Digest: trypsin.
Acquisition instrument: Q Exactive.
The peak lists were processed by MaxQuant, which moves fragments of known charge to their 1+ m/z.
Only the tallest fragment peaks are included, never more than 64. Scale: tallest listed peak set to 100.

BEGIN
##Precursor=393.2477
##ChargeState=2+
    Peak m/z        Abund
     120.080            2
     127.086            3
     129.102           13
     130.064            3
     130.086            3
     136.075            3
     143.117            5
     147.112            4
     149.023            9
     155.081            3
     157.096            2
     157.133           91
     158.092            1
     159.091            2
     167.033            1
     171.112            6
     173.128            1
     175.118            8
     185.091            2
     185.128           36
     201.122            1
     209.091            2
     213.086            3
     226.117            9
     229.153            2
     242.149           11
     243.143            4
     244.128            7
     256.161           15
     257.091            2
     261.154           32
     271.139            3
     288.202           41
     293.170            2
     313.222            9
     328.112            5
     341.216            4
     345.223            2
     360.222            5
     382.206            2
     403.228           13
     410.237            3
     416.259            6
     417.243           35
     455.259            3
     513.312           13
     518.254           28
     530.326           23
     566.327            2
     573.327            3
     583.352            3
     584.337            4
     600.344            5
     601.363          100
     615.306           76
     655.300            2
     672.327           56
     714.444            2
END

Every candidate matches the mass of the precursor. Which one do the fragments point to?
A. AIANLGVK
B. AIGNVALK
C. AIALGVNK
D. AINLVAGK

Chosen: C (AIALGVNK).

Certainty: confident, 99%
Explained peaks:
y6: 601.363
a2: 157.133
b2: 185.128
y4: 417.243
y2: 261.154
y5: 530.326
b3: 256.161
y1-H2O: 129.102
ALG internal: 242.149
y2-NH3: 244.128
LG internal: 171.112
y3: 360.222
LG-CO internal: 143.117
ALGV internal: 341.216
y1: 147.112
y2-H2O: 243.143
y6-NH3: 584.337
GVN internal: 271.139
y1-NH3: 130.086
y7: 714.444
GV internal: 157.096